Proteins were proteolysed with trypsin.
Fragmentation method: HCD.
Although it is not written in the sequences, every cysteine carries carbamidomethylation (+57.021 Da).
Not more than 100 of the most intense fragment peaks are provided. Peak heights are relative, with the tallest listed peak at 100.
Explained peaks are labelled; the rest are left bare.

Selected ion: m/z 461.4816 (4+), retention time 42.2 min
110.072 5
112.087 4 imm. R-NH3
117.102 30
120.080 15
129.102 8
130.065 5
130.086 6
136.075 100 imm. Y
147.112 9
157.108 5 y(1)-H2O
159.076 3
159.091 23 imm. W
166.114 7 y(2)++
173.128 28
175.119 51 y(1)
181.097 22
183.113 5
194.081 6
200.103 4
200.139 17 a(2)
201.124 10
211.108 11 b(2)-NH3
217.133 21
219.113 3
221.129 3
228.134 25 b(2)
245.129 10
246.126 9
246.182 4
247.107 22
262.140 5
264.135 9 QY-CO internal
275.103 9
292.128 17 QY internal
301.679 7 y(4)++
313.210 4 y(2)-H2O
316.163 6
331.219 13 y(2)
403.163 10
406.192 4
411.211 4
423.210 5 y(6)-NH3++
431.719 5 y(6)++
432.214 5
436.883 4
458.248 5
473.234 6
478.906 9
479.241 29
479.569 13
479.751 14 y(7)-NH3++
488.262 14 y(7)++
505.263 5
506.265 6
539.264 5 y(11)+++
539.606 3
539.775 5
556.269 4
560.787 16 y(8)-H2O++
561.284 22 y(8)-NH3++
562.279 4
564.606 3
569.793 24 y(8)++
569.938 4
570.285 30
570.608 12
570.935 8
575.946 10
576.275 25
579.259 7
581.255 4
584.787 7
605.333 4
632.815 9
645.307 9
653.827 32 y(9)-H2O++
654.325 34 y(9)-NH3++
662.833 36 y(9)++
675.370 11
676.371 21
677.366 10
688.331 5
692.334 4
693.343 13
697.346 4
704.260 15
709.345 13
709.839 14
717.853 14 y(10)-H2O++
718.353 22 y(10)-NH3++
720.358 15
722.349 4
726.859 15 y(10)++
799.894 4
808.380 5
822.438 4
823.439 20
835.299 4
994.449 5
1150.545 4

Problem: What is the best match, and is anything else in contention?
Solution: VQYQWYLMERDRR
Confidence: 99%
Not ruled out: none in contention

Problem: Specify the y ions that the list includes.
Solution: y1, y2, y4, y6, y7, y8, y9, y10 and y11.

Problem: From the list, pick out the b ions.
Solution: b2.

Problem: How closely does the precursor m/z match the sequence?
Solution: Using the theoretical m/z of 461.4822, one obtains an error of -1.2 ppm.

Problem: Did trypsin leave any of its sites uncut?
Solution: The sequence shows 2: after R10 and R12.